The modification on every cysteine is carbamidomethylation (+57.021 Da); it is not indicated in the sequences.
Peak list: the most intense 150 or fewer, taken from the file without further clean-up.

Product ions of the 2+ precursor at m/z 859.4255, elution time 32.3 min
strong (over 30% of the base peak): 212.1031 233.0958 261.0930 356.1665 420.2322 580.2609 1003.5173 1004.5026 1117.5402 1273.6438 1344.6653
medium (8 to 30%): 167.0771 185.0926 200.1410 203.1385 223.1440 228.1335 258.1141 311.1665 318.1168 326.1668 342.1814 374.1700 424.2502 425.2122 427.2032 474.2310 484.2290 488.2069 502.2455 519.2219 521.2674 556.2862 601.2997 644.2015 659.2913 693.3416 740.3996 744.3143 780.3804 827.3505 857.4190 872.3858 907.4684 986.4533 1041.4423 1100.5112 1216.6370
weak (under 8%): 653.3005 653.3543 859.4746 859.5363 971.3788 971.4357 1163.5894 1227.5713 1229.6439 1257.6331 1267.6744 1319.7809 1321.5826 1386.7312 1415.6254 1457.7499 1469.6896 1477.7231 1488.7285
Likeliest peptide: EMLAGVNPNVICCLK
Match confidence: 99%
Other candidates: none
Modifications: only the fixed ones
Chemical formula: C72H124N20O22S3
Monoisotopic mass: 1716.8361 Da
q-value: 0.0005
Protein's organism: Cicer arietinum
Residues the ladder does not order: E1-M2, P8-V10, C13-K15
Fragment assignments: 212.10 internal-NP, 228.13 internal-AGV, 233.10 a2, 261.09 b2, 356.17 b3-H2O, 374.17 b3, 420.23 y3, 425.21 internal-VNPN, 427.20 b4-H2O, 484.23 b5-H2O, 580.26 y4, 601.30 b6, 693.34 y5, 744.31 internal-PNVICC, 1003.52 y8, 1100.51 y9-NH3, 1117.54 y9, 1216.64 y10, 1273.64 y11, 1344.67 y12, 1457.75 y13

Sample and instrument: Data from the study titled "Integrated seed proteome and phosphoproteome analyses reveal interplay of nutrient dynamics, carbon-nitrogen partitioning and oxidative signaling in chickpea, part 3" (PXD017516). In terms of species, the sample is from Cicer arietinum. Protease used: trypsin. Data were collected on TripleTOF 6600.